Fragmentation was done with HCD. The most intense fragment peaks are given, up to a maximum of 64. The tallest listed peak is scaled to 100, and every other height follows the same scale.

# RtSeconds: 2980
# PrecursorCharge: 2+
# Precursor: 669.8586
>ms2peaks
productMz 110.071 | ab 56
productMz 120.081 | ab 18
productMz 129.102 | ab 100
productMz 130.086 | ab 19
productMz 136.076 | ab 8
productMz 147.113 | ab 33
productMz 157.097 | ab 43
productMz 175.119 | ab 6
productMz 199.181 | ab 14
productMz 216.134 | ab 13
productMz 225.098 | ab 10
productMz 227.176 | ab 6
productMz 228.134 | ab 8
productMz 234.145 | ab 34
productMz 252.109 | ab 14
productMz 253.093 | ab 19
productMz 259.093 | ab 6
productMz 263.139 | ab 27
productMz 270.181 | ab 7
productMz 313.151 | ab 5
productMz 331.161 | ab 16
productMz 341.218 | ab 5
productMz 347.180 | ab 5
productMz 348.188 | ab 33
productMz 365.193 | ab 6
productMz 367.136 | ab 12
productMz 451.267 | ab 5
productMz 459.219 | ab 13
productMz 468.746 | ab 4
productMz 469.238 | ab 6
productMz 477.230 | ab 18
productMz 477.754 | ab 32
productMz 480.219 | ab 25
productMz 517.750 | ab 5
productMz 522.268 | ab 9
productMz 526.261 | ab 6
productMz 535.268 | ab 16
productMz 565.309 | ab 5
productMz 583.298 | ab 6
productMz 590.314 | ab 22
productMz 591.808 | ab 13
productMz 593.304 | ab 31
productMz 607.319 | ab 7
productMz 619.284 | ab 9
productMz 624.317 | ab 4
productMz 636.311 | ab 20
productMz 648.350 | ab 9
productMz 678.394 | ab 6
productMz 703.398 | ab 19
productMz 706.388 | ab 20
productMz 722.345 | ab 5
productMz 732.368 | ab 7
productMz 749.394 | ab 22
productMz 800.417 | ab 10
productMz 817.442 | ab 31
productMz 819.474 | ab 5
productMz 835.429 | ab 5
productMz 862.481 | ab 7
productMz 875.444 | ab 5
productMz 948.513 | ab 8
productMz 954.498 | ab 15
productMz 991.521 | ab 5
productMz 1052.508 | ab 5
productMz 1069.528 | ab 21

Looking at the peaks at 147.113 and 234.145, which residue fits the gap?
Observed 87.032, residue mass 87.032, matched to serine (S).

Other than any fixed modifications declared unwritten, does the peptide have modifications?
Yes. Present: carbamylation on the N-terminus.

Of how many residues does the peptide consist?
Its length is 11 residues.

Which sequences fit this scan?
(+43.01)-ILDHNLLENSK
Match confidence: very strong, 99%

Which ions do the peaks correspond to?
147.113 y1; 234.145 y2; 348.188 y3; 477.230 y4; 590.314 y5; 703.398 y6; 817.442 y7; 954.498 y8; 477.754 y8^2+; 1069.528 y9; 535.268 y9^2+; 591.808 y10^2+; 157.097 b1; 270.181 b2; 522.268 b4; 636.311 b5; 749.394 b6; 862.481 b7; 991.521 b8; 130.086 y1-NH3; 216.134 y2-H2O; 331.161 y3-NH3; 459.219 y4-H2O; 800.417 y7-NH3; 468.746 y8-H2O^2+; 469.238 y8-NH3^2+; 1052.508 y9-NH3; 526.261 y9-H2O^2+; 583.298 y10-NH3^2+; 619.284 b5-NH3; 732.368 b6-NH3; 129.102 a1; 199.181 internal LL-CO; 225.098 internal DH-CO; 227.176 internal LL; 228.134 internal NL; 252.109 internal HN; 253.093 internal DH; 341.218 internal NLL; 365.193 internal HNL; 367.136 internal DHN; 480.219 internal LDHN; 110.071 imm H

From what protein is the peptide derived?
Lumican (LUM, P51884), residues 96 to 106.